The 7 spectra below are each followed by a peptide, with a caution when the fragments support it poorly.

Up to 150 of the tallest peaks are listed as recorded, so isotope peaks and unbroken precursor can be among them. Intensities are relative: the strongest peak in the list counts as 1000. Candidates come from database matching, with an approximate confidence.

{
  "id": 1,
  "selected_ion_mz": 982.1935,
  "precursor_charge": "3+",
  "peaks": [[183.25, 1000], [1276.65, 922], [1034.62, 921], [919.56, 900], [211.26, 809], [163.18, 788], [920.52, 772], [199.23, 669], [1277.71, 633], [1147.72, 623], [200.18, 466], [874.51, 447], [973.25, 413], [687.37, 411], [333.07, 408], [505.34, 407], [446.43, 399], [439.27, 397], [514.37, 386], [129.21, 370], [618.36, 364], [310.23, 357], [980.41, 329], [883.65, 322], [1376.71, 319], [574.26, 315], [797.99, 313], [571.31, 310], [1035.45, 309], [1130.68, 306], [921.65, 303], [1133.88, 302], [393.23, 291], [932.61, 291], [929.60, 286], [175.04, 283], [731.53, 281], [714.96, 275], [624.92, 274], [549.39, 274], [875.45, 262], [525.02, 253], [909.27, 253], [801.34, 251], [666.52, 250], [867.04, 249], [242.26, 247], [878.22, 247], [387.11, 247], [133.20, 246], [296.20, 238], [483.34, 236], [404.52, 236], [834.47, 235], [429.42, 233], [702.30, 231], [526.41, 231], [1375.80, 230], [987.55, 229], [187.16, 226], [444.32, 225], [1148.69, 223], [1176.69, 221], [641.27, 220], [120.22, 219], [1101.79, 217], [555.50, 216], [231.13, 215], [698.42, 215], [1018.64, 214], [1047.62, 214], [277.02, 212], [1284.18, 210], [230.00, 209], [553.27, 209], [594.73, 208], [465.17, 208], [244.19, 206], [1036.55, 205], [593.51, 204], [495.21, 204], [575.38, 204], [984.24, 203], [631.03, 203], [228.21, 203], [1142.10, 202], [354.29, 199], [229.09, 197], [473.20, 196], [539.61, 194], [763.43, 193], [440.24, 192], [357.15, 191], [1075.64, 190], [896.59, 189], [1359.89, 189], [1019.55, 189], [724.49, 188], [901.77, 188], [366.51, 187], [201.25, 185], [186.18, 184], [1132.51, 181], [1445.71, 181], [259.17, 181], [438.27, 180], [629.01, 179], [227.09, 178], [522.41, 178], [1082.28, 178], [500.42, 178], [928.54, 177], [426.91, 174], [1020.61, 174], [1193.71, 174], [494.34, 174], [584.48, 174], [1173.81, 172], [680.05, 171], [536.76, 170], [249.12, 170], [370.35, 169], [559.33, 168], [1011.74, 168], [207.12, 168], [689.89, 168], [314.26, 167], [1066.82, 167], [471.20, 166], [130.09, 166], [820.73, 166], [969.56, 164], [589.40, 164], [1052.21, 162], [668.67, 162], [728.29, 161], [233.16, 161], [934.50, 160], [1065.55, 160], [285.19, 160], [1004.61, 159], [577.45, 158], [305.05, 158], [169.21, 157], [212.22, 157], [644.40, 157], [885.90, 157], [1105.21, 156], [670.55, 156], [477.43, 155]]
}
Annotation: y4 at 505.34, y5 at 618.36, y6 at 731.53, y8 at 919.56, y9 at 1034.62, y10 at 1147.72, y11 at 1276.65, y12 at 1375.80, y19²⁺ at 1065.55, b2 at 242.26, b3 at 370.35, b6 at 702.30, b8 at 928.54, b9 at 1075.64, b11²⁺ at 631.03, y2-NH3 at 259.17, y10-NH3 at 1130.68, F immonium at 120.22, y9 isotope at 1035.45, y10 isotope at 1148.69, y11 isotope at 1277.71
Best hit: LQKDGC(cam)LLFGQVPLVEIDGMLLTQTR
Confidence: 0.99
Not ruled out: none close

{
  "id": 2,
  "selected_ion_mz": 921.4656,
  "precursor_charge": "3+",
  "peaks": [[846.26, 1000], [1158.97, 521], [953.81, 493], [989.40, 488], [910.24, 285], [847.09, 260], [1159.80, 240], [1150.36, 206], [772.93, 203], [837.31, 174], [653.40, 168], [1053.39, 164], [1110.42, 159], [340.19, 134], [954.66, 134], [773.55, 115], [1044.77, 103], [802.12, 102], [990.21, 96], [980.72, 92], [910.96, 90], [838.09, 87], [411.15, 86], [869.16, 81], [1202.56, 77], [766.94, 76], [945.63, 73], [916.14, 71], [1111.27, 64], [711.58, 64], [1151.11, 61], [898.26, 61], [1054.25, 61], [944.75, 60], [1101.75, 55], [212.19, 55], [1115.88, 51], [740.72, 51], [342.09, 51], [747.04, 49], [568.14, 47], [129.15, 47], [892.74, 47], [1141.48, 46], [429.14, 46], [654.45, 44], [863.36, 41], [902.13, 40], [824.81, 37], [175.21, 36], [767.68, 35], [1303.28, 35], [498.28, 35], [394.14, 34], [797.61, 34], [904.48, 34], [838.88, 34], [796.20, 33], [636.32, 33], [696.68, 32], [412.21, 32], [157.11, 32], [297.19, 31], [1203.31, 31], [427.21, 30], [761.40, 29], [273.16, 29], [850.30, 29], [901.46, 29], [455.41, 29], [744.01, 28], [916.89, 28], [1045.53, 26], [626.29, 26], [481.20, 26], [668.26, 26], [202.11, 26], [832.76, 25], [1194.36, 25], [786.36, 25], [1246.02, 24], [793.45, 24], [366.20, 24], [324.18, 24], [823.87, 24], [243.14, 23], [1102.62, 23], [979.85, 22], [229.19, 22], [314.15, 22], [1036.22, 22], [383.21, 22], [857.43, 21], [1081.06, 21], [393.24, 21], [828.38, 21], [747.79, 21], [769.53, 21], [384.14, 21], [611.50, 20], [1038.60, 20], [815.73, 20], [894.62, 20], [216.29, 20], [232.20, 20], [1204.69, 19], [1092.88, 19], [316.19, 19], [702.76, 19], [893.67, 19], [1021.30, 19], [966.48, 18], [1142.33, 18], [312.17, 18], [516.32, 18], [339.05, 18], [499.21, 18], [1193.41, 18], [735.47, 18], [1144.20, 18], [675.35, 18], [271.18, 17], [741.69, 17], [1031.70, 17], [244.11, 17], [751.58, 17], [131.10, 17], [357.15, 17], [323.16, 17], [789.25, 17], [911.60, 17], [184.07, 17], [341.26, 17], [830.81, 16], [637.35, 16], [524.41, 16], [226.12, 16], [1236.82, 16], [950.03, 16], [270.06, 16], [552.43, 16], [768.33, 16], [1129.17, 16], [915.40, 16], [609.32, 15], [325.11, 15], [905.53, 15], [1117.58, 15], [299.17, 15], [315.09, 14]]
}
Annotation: y1 at 175.21, y6 at 653.40, y14²⁺ at 747.04, y15²⁺ at 797.61, y16²⁺ at 846.26, y17²⁺ at 910.24, y18²⁺ at 953.81, y19²⁺ at 989.40, y20²⁺ at 1053.39, y21²⁺ at 1110.42, y22²⁺ at 1158.97, y22³⁺ at 772.93, y26³⁺ at 869.16, b4 at 273.16, b9 at 786.36, b10 at 857.43, y23³⁺ or b25³⁺ at 802.12, y16-H2O²⁺ or y16-NH3²⁺ at 837.31, y6 isotope at 654.45
Best hit: ASGGSSPNQASKPTASLSSHTRPPVQGR
Confidence: 0.99
Not ruled out: none close

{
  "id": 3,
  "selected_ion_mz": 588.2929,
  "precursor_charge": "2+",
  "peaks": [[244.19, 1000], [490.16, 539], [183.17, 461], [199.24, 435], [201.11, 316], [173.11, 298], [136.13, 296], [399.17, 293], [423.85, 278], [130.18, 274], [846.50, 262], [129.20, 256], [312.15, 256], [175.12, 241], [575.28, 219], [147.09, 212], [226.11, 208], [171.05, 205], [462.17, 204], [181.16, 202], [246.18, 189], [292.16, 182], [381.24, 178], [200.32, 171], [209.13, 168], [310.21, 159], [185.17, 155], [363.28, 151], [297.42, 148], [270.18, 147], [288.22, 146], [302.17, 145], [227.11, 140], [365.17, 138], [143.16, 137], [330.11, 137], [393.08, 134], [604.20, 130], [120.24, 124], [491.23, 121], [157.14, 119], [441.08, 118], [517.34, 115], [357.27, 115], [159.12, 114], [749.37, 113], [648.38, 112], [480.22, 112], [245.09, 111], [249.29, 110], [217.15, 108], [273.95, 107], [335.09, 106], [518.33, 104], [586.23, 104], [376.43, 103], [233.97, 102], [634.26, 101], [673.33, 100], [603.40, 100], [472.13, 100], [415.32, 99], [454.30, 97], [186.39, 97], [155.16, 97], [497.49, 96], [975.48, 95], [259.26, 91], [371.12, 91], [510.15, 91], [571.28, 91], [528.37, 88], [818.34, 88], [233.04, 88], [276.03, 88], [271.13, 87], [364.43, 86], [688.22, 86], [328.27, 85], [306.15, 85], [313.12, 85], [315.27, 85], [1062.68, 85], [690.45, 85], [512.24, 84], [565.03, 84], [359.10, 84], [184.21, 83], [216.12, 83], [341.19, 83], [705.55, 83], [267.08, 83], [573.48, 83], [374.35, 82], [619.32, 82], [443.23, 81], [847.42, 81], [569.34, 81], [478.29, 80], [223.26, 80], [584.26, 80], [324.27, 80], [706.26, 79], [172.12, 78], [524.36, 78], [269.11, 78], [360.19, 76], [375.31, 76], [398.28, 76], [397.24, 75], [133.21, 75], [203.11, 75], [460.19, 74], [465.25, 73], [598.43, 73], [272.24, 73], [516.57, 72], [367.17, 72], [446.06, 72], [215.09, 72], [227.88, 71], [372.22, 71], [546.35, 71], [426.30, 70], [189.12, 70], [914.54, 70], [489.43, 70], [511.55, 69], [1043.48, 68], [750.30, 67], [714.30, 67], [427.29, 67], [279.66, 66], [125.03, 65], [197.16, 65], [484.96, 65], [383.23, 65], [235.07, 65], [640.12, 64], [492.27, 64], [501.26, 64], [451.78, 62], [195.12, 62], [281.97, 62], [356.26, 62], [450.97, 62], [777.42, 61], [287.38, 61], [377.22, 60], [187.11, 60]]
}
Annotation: y1 at 147.09, y2 at 244.19, y3 at 357.27, y4 at 517.34, y5 at 648.38, y6 at 749.37, y7 at 846.50, y8 at 975.48, y9 at 1062.68, b2 at 201.11, b3 at 330.11, b5 at 528.37, y2-H2O at 226.11, b2-H2O at 183.17, b3-H2O at 312.15, b8-H2O at 914.54, a2 at 173.11, a3 at 302.17, a4 at 399.17, y6 isotope at 750.30, y7 isotope at 847.42
Best hit: LSEPTMC(cam)IPK
Confidence: 0.99
Not ruled out: none close

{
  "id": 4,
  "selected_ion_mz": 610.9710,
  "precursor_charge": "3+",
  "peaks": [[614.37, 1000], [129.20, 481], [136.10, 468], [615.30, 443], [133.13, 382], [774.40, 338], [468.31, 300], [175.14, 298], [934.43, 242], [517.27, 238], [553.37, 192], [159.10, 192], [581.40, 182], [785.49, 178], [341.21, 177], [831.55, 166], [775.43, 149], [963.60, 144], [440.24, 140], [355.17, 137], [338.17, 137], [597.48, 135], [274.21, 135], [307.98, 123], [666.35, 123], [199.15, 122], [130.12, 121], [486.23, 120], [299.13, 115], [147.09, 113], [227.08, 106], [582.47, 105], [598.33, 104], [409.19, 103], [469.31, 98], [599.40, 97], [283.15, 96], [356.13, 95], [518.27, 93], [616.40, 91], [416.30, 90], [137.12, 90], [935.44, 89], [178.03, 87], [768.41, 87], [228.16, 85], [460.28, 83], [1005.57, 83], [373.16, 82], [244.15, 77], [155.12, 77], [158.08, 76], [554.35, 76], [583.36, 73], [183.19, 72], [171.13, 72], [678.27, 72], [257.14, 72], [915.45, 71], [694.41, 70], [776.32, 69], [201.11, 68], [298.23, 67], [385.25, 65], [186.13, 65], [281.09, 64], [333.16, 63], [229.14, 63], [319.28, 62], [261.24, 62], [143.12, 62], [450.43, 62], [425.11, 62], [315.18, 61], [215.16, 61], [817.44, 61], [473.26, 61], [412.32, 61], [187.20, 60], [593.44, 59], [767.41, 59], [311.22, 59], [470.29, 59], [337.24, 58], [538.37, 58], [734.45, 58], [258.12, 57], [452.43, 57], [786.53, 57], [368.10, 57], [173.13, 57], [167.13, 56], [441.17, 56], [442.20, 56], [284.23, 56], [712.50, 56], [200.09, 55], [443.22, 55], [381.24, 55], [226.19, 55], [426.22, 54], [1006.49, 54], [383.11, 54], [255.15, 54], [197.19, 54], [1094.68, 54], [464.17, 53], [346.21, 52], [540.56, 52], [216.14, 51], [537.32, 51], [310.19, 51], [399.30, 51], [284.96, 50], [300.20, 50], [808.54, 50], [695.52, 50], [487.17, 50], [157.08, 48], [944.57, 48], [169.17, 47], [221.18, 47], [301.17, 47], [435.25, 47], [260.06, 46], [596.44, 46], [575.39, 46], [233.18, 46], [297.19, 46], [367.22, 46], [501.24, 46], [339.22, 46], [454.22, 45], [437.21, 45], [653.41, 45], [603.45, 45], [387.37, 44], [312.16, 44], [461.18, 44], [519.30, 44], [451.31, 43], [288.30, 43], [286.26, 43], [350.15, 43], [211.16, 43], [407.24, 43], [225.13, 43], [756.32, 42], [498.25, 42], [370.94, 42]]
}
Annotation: y1 at 175.14, y2 at 274.21, y3 at 460.28, y4 at 517.27, y5 at 614.37, y6 at 774.40, y7 at 934.43, y8 at 1005.57, b3 at 373.16, b4 at 486.23, b6 at 712.50, b2-H2O at 227.08, b3-H2O at 355.17, b5-H2O at 581.40, b8-H2O²⁺ at 440.24, W immonium at 159.10, b4 isotope at 487.17, y4 isotope at 518.27, y5 isotope at 615.30, y6 isotope at 775.43, y7 isotope at 935.44, y8 isotope at 1006.49
Best hit: EDKILLNAC(cam)C(cam)PGWVR
Confidence: 0.99
Not ruled out: none close

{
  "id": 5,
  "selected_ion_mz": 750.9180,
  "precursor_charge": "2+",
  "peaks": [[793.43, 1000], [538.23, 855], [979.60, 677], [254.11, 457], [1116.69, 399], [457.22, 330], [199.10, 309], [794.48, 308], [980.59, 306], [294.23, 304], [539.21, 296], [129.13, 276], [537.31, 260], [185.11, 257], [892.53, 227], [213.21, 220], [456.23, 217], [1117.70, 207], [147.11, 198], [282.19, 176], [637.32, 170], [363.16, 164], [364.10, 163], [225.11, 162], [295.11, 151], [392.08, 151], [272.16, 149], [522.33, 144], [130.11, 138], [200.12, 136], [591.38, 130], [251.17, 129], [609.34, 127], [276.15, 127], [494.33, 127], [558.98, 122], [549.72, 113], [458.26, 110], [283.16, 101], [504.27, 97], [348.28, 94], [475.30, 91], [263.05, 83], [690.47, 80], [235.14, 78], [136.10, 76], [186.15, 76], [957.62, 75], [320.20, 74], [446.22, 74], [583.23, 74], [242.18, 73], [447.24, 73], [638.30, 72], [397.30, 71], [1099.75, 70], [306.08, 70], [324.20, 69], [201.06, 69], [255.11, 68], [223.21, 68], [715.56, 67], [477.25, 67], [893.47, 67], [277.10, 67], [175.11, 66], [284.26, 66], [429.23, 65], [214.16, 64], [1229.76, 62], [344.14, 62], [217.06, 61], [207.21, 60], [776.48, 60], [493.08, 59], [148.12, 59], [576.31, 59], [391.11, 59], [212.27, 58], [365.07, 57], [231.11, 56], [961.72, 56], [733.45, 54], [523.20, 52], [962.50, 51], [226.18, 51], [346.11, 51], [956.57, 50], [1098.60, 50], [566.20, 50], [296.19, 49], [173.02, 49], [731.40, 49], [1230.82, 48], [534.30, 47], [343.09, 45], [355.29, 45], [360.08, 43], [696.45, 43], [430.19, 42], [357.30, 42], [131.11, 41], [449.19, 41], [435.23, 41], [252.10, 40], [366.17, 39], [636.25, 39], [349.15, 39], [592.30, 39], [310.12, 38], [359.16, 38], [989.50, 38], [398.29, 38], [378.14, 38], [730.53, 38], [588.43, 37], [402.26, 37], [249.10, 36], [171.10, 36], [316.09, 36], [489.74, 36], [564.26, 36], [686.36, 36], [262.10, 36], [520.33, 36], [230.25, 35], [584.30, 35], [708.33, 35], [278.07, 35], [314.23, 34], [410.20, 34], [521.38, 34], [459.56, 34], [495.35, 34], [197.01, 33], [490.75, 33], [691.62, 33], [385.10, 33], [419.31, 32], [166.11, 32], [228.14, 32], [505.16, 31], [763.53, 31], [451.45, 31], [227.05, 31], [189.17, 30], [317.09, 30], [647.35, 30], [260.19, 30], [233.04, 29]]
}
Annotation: y1 at 175.11, y3 at 359.16, y4 at 446.22, y5 at 583.23, y6 at 696.45, y7 at 793.43, y8 at 892.53, y9 at 979.60, y10 at 1116.69, y10²⁺ at 558.98, b5 at 522.33, b6 at 609.34, y10-H2O at 1098.60, b5-H2O at 504.27, b6-H2O at 591.38, b7-H2O at 690.47, a4 at 357.30, a5 at 494.33, b3-H2O or y2-H2O at 254.11, b3 or y2 at 272.16, b5-H2O isotope at 505.16, b5 isotope at 523.20, y5 isotope at 584.30, b6-H2O isotope at 592.30, b7-H2O isotope at 691.62, y7 isotope at 794.48, y8 isotope at 893.47, y9 isotope at 980.59, y10 isotope at 1117.70
Best hit: ASLLHSVPLHSSPR
Confidence: 0.98
Not ruled out: none close

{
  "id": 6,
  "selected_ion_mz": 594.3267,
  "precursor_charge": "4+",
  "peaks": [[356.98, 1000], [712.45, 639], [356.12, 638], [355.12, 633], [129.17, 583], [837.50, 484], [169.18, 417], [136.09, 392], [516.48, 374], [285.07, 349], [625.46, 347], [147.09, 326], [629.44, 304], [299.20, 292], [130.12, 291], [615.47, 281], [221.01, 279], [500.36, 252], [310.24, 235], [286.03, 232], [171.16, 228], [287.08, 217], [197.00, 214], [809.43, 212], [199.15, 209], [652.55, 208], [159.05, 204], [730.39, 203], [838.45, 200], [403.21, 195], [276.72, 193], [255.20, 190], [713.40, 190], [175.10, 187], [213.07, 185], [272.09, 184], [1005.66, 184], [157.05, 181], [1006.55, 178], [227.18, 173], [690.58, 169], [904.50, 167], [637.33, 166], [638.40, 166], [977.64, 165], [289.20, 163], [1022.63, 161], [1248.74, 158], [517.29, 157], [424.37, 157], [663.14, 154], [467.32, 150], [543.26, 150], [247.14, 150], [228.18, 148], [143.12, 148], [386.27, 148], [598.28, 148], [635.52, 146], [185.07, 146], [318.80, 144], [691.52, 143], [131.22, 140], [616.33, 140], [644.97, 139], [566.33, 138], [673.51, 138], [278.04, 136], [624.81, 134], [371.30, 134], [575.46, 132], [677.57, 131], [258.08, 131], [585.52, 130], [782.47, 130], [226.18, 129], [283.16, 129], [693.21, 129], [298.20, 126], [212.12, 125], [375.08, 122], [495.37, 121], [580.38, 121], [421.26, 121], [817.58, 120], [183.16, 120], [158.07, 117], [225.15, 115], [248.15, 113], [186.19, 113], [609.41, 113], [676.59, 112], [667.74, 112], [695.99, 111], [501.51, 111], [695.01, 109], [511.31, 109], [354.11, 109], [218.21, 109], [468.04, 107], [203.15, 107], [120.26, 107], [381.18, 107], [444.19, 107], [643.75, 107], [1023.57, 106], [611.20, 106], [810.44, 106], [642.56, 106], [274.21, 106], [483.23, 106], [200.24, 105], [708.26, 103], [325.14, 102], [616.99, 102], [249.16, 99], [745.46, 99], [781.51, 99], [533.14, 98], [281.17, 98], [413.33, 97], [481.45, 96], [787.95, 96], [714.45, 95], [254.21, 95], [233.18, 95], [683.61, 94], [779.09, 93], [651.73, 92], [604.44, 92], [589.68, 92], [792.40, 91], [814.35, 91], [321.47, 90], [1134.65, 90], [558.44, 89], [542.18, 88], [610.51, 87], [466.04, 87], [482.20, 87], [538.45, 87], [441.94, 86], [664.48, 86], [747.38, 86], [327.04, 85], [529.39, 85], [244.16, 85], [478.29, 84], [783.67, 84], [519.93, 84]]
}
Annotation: y1 at 147.09, y2 at 218.21, y3 at 289.20, y4 at 403.21, y5 at 516.48, y6 at 615.47, y7 at 712.45, y7²⁺ at 356.98, b2 at 199.15, b5 at 580.38, b6 at 637.33, b8 at 837.50, b10 at 1005.66, b12 at 1248.74, b12²⁺ at 624.81, b15²⁺ at 782.47, y1-H2O at 129.17, y4-NH3 at 386.27, a2 at 171.16, b3 or b7²⁺ at 355.12, y5 isotope at 517.29, y6 isotope at 616.33, y7 isotope at 713.40, b8 isotope at 838.45
Best hit: VVRPQGAEPAKDMPSVPVLNAAK
Confidence: 0.99
Not ruled out: none close

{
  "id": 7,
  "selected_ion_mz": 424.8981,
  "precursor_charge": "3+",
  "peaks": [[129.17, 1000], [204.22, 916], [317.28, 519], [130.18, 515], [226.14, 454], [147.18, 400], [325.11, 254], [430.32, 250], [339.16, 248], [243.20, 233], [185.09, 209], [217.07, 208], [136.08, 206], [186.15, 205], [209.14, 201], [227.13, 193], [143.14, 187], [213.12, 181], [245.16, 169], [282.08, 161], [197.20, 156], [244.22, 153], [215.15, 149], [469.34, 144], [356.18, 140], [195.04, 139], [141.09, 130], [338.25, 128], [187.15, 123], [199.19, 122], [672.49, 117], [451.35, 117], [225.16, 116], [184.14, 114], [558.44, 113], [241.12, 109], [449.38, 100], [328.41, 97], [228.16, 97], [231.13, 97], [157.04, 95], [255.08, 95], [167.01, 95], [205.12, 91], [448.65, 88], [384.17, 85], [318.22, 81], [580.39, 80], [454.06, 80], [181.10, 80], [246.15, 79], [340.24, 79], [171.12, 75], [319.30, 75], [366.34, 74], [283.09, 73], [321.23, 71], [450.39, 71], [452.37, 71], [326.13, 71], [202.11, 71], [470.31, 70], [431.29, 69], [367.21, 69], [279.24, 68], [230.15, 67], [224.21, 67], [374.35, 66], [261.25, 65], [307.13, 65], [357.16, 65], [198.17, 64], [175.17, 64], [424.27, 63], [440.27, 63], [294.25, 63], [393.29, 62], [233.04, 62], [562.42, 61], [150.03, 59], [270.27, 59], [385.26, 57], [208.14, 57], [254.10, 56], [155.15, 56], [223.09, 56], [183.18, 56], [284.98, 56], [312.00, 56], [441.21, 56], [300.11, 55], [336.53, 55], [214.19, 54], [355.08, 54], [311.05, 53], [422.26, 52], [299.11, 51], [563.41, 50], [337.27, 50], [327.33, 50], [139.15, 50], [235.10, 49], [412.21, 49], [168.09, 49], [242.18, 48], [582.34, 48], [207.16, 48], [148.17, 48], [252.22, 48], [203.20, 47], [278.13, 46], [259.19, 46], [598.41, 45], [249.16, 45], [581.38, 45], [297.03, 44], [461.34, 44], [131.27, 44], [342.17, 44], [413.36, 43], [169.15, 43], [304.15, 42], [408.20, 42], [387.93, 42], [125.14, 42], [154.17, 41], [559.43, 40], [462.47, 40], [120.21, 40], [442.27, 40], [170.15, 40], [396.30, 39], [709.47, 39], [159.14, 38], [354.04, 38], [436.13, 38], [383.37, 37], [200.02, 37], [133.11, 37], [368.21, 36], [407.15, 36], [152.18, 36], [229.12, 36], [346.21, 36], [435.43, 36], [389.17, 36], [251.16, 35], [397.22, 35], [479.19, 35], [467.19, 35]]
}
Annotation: y1 at 147.18, y2 at 204.22, b2 at 243.20, b7²⁺ at 384.17, y1-H2O at 129.17, b2-H2O at 225.16, a2 at 215.15
Best hit: LEQIPEGSSKGK
Confidence: 0.75
Not ruled out: other (confidence 0.25)

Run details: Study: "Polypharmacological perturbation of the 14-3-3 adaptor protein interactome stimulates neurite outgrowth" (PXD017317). Biological source: Rattus norvegicus. The digest was prepared with trypsin. Data were collected on Orbitrap Fusion. Fragment masses are of low resolution, good to about 0.5 m/z.